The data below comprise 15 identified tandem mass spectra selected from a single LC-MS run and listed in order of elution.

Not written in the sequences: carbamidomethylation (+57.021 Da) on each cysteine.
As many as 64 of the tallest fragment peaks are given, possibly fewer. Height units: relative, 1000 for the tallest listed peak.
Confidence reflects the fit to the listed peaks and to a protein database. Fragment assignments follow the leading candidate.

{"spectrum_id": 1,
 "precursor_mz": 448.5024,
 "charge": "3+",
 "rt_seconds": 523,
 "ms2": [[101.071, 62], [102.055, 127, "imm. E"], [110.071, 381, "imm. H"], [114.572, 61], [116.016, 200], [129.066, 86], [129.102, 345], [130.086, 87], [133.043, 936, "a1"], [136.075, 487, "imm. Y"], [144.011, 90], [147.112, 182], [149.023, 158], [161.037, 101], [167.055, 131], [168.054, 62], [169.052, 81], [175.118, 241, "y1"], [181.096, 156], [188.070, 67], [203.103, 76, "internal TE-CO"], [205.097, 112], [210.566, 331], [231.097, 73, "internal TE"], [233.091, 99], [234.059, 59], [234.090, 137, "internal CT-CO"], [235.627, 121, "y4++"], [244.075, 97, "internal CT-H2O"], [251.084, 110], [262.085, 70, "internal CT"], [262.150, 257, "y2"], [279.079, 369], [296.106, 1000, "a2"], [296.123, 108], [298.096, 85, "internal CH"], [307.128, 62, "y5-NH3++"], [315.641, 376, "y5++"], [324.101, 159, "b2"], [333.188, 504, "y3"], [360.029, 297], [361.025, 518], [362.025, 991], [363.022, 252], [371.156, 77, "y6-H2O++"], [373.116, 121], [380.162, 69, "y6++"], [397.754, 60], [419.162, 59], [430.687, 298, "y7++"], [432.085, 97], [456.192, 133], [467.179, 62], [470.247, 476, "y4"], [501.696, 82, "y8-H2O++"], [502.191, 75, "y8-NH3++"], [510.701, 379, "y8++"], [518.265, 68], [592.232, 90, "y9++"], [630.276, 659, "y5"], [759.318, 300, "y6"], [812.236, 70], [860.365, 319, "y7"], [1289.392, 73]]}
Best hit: CYCTECHASR, 99%
Mods: only the fixed ones | Precursor mass error: +0.1 ppm | Neutral mass: 1342.485 Da | Stretches of unproven order: none

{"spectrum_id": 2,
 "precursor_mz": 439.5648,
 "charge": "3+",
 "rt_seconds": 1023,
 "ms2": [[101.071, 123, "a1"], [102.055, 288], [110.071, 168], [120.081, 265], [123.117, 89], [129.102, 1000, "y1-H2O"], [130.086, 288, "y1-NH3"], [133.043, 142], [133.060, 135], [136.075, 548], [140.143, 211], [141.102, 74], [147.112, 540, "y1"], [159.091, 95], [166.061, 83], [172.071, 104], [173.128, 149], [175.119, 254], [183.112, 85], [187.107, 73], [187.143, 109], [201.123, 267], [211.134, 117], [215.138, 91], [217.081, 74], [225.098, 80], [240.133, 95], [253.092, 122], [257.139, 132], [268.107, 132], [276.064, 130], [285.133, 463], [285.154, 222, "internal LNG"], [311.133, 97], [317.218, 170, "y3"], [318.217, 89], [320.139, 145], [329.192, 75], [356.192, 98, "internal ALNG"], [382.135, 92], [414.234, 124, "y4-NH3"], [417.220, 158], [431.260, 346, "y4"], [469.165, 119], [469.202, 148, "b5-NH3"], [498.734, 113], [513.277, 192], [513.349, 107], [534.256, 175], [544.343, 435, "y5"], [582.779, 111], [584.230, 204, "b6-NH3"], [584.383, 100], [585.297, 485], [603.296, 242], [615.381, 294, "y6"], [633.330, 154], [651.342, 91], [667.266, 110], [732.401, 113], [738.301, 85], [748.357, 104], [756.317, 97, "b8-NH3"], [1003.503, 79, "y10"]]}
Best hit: QGKGDDTALNGIK, 99%
Mods: none | Precursor mass error: -0.5 ppm | Neutral mass: 1315.673 Da | Stretches of unproven order: Q1-K3, G4-T7, G11-I12

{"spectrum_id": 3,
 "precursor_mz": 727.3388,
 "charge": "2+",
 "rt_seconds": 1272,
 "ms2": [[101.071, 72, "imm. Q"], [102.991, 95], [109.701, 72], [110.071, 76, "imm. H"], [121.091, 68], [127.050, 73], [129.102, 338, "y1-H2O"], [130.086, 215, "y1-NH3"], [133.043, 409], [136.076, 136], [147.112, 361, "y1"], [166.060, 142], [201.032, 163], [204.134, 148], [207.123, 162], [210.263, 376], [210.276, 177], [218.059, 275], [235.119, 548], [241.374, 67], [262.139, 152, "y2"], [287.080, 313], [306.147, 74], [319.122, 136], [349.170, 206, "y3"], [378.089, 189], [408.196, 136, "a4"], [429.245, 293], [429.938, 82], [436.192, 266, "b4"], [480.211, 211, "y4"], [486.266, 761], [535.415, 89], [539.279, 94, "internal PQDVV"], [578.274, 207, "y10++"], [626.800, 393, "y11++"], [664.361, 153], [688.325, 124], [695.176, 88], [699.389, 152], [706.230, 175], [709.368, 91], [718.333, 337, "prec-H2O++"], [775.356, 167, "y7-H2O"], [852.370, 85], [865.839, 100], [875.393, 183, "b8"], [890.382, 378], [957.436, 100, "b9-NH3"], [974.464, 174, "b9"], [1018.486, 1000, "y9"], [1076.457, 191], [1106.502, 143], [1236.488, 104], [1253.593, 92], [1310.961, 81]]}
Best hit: NSPHPQDVVMSDK, 99%
Mods: none | Precursor mass error: -2.5 ppm | Neutral mass: 1452.663 Da | Stretches of unproven order: N1-S2, P5-V8

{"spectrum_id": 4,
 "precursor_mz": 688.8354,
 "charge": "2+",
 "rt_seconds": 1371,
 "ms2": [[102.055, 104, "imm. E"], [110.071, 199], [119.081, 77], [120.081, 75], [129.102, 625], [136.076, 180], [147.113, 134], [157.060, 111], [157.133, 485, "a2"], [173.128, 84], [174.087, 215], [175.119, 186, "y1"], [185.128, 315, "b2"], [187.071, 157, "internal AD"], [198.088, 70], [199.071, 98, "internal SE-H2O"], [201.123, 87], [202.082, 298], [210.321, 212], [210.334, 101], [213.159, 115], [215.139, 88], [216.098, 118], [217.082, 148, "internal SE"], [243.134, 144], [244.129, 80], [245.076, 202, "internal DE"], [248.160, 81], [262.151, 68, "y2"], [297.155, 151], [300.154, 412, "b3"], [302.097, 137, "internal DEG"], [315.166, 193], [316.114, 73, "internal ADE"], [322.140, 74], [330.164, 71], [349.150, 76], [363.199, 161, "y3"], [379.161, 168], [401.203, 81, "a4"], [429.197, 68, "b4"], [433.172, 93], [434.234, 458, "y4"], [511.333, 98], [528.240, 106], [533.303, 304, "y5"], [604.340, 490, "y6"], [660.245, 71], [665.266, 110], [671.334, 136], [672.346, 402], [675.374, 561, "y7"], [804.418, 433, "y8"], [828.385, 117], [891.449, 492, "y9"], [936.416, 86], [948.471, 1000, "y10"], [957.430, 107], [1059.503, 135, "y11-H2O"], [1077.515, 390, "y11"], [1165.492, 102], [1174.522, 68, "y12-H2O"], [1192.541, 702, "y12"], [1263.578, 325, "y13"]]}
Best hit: IADEGSEAAVATSR, 99%
Mods: none | Precursor mass error: -1.2 ppm | Neutral mass: 1375.656 Da | Stretches of unproven order: none

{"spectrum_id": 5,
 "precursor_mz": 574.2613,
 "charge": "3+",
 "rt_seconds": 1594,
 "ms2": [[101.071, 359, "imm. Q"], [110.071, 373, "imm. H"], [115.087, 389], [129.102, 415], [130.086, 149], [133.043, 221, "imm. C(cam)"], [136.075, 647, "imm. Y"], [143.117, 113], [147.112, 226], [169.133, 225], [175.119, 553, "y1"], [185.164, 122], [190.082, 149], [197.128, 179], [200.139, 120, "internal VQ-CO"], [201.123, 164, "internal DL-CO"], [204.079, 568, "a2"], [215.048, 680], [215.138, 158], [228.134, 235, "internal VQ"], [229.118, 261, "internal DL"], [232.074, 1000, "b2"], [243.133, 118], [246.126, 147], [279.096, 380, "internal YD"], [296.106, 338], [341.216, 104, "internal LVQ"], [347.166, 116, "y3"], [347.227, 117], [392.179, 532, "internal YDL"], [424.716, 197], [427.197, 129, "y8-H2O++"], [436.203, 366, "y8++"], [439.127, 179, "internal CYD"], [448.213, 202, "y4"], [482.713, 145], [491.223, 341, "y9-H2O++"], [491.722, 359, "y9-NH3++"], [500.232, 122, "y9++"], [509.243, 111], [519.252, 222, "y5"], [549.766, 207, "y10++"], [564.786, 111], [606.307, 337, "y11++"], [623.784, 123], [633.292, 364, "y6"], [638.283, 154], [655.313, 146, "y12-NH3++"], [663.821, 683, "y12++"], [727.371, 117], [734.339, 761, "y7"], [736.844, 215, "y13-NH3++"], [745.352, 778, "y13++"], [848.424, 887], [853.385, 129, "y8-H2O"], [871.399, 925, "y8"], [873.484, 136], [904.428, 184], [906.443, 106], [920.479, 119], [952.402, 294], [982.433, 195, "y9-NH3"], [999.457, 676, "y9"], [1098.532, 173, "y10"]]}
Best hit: ACYDLVQHTNATGDR, 99%
Mods: only the fixed ones | Precursor mass error: -0.8 ppm | Neutral mass: 1719.762 Da | Stretches of unproven order: A1-C2, G13-D14

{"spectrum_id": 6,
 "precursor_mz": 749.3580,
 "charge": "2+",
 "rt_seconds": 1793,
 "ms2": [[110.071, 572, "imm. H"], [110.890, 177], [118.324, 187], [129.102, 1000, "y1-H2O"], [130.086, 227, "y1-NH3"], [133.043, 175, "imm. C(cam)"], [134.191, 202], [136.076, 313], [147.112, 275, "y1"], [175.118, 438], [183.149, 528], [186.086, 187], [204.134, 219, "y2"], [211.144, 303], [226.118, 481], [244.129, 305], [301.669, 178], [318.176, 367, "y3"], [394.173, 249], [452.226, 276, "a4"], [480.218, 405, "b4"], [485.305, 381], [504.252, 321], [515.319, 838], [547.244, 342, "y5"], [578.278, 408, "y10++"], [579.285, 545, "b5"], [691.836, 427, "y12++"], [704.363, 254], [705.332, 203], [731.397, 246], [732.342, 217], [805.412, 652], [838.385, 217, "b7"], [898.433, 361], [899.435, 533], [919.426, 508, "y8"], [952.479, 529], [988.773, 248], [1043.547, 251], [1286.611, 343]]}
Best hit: DLNHVCVINDNGK, 99%
Mods: only the fixed ones | Precursor mass error: -1.8 ppm | Neutral mass: 1496.701 Da | Stretches of unproven order: L2-N3, C6-V7, N9-D10

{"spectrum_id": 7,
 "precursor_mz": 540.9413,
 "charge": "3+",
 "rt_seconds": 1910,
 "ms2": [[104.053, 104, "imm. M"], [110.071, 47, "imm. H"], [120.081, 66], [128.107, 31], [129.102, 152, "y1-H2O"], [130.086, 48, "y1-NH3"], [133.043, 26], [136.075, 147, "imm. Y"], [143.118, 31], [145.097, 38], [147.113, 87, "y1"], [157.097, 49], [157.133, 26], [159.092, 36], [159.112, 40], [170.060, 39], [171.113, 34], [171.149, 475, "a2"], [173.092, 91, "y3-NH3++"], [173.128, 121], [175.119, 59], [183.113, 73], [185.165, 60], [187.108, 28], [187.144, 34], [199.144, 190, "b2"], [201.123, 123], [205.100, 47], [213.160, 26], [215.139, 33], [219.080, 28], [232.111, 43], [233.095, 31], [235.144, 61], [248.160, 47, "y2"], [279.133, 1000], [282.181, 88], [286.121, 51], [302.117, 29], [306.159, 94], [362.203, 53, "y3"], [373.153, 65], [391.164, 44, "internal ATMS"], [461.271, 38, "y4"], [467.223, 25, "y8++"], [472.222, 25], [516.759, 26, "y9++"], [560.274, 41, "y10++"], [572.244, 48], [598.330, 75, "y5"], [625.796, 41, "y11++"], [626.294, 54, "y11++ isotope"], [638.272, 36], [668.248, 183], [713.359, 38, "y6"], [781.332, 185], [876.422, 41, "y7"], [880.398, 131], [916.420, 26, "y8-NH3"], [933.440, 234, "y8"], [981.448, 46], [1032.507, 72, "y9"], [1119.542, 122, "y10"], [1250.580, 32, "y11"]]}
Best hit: VVATMSVGYDHVNTK, 99%
Mods: none | Precursor mass error: +2.7 ppm | Neutral mass: 1619.802 Da | Stretches of unproven order: A3-T4

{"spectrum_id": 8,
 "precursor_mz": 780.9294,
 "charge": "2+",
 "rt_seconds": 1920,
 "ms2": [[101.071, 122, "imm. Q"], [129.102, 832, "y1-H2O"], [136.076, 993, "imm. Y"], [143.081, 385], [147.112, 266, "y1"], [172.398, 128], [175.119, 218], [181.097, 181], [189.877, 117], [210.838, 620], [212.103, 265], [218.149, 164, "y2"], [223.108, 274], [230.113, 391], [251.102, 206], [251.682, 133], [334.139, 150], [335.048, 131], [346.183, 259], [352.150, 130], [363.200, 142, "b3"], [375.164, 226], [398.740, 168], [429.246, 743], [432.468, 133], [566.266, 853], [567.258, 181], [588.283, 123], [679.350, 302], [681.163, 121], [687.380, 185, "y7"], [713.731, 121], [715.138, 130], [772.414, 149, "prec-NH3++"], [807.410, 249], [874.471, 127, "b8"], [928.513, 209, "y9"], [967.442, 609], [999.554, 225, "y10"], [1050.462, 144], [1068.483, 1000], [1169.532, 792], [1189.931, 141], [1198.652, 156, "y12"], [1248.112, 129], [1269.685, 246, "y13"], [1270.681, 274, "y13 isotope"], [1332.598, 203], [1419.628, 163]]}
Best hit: KYAAQALQAAQQAAK, 99%
Mods: none | Precursor mass error: +1.4 ppm | Neutral mass: 1559.844 Da | Stretches of unproven order: K1-Y2, A4-Q5, L7-Q8, A9-A13

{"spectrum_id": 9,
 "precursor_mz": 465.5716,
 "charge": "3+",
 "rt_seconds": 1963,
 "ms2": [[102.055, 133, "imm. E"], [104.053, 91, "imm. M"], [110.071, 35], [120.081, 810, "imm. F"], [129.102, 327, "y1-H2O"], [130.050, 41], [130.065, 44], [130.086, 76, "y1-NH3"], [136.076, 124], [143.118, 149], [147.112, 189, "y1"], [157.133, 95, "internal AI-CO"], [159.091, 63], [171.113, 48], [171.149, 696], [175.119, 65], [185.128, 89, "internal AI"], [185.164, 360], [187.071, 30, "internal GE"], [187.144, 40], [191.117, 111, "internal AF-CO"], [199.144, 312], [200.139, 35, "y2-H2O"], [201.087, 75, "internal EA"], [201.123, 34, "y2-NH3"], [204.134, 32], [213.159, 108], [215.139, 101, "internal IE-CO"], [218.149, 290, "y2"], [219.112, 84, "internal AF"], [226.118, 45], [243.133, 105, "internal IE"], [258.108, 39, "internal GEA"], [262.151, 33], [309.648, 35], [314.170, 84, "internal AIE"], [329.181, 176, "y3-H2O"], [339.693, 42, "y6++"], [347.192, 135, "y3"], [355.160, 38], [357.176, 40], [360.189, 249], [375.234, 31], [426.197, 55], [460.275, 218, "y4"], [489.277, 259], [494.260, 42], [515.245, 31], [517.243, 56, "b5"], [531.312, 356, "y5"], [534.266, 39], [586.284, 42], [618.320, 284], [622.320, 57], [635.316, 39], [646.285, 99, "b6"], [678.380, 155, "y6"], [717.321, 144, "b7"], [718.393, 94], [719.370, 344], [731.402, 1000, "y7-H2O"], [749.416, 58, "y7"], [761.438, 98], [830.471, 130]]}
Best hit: MKGEAEAFAIEAK, 99%
Mods: none | Precursor mass error: +1.3 ppm | Neutral mass: 1393.693 Da | Stretches of unproven order: M1-A5

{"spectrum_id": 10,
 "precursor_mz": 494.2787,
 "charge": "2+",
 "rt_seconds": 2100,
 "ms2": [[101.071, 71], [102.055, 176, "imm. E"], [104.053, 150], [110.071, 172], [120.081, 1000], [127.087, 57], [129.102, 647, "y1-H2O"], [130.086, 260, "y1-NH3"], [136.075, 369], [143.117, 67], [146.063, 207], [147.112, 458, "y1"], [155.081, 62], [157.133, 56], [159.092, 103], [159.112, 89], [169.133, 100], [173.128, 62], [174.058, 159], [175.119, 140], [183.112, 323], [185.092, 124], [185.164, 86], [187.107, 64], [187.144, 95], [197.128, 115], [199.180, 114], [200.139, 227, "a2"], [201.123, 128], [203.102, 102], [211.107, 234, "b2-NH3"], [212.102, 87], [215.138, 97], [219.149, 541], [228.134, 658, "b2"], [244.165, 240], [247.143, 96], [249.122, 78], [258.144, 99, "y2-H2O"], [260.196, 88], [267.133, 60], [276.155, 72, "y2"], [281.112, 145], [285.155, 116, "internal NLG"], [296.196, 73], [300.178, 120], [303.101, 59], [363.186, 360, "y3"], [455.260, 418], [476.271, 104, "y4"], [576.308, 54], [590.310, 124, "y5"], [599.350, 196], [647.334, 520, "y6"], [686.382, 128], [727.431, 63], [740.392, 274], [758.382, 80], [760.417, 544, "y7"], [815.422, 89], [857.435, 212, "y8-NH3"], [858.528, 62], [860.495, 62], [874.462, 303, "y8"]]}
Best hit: LNLGNISEK, 99%
Mods: none | Precursor mass error: +3.2 ppm | Neutral mass: 986.543 Da | Stretches of unproven order: none

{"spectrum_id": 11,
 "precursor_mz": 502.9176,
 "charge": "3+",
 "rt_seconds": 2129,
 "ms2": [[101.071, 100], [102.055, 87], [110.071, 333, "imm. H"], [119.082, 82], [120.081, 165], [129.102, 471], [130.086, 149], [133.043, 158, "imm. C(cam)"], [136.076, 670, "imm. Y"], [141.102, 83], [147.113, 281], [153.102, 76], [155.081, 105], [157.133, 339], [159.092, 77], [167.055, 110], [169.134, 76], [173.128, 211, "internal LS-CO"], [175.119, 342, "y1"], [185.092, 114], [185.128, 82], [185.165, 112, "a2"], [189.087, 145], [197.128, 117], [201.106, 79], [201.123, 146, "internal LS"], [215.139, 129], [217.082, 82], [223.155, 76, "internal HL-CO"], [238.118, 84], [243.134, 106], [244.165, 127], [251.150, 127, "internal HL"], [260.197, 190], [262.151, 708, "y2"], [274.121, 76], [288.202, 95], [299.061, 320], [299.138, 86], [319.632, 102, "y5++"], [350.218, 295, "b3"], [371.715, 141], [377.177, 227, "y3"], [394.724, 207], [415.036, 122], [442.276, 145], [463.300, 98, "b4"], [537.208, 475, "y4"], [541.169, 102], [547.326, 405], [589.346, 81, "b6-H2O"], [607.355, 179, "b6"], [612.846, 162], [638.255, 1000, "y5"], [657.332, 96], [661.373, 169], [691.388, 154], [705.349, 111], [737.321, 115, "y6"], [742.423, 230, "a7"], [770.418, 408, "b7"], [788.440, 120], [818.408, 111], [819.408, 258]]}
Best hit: LVHLSGYVTCDSR, 99%
Mods: only the fixed ones | Precursor mass error: +0.9 ppm | Neutral mass: 1505.731 Da | Stretches of unproven order: L1-H3, S5-G6

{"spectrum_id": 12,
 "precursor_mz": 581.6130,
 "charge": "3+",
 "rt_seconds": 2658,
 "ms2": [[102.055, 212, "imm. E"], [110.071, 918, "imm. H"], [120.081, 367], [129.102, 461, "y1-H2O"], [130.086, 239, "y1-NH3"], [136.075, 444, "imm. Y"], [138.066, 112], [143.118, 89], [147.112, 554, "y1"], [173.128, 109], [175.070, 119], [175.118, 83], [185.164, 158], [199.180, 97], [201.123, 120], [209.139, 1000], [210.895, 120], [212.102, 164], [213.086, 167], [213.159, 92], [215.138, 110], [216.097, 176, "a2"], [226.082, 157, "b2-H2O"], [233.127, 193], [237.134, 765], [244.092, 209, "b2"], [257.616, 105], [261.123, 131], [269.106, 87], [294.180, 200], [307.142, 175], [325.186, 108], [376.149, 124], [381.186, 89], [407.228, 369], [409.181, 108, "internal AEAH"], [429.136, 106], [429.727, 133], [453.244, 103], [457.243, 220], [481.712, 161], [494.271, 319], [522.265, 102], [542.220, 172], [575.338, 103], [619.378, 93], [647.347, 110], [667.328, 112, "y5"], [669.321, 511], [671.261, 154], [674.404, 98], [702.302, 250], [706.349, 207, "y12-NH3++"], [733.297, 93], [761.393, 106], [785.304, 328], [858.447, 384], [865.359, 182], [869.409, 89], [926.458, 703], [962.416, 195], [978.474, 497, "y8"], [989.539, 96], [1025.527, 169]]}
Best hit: NEAEAHIPDVYEEVK, 90%
Mods: none | Precursor mass error: +0.7 ppm | Neutral mass: 1741.817 Da | Stretches of unproven order: N1-E2, A3-I7, P8-V10, Y11-V14

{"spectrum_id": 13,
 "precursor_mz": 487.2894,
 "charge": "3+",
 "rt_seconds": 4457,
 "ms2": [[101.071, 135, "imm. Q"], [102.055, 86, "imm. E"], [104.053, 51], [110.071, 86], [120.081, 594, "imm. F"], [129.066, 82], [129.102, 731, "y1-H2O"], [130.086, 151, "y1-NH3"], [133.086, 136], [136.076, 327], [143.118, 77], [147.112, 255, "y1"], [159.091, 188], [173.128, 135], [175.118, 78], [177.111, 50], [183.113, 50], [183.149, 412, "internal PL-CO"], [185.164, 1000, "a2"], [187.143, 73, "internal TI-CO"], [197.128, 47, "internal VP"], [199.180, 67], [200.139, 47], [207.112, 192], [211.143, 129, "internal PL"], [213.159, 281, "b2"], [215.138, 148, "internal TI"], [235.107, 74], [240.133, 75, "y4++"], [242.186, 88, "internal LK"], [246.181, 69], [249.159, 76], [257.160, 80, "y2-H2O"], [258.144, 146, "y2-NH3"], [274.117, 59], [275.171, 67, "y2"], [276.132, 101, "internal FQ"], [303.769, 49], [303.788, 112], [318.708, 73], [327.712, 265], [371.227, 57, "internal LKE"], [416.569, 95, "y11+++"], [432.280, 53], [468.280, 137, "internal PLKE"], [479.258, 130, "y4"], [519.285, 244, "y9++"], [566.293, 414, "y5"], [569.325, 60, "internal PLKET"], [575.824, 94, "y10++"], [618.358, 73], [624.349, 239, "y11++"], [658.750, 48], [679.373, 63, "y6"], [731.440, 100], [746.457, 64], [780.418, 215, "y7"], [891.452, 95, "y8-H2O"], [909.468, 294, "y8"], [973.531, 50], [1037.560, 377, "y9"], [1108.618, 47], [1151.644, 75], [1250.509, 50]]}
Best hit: LVPLKETISGFQK, 99%
Mods: none | Precursor mass error: +1.2 ppm | Neutral mass: 1458.846 Da | Stretches of unproven order: L1-V2, G10-F11

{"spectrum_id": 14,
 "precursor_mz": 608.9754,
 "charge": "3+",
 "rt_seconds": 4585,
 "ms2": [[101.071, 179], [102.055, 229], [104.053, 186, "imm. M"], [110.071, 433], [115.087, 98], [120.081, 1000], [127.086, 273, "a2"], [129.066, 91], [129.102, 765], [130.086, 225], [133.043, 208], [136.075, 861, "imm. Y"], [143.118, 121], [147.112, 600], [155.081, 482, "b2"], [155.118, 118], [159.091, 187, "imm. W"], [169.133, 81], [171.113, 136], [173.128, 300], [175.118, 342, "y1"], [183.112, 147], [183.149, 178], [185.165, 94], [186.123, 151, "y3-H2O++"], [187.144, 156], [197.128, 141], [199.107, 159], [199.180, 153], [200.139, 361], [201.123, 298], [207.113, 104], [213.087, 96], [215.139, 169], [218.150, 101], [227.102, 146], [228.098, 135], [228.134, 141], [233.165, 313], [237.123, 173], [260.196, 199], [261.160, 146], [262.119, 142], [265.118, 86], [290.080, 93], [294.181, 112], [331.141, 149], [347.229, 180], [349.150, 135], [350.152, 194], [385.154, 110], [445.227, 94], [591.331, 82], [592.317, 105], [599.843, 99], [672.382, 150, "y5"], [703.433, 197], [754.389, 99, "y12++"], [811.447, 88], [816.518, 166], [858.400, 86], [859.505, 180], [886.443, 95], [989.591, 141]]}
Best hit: GPYPTMYTNKPWTIR, 90%
Mods: none | Precursor mass error: +0.8 ppm | Neutral mass: 1823.904 Da | Stretches of unproven order: G1-P2, P4-K10, P11-I14

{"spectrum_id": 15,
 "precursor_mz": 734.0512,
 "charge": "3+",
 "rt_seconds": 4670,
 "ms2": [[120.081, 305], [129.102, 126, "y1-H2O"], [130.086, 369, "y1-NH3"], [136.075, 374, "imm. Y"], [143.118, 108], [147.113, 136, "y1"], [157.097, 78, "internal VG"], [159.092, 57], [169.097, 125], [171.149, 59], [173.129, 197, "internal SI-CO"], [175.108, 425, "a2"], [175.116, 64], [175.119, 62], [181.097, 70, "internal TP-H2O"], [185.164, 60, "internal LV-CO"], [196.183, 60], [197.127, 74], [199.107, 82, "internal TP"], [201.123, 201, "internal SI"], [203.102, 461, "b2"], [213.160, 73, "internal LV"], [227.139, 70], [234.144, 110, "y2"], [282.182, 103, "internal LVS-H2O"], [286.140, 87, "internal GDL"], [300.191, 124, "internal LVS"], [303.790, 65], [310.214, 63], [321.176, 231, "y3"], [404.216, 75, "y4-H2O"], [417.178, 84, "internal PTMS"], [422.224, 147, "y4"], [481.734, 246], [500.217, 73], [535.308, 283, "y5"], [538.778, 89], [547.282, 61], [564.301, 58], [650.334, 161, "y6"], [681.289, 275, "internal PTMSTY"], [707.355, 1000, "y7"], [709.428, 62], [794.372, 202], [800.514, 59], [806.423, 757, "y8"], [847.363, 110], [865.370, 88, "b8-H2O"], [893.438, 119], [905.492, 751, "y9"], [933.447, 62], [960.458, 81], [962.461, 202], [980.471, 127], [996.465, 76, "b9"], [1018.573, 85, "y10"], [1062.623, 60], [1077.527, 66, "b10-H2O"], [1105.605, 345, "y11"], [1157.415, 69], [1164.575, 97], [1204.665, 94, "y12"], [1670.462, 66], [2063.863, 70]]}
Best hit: TTPTMSTYLVSIVVGDLTSSK, 99%
Mods: none | Precursor mass error: -1.2 ppm | Neutral mass: 2199.132 Da | Stretches of unproven order: P3-L9

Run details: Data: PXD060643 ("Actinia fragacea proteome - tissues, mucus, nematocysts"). Organism: Actinia fragacea. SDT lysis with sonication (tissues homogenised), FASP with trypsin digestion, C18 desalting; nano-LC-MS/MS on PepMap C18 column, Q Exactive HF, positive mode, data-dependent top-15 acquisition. Recorded for this sample: material: nematocysts; extract: SDT buffer protein extract, trypsin digest. Digested with trypsin. The instrument was Q Exactive HF.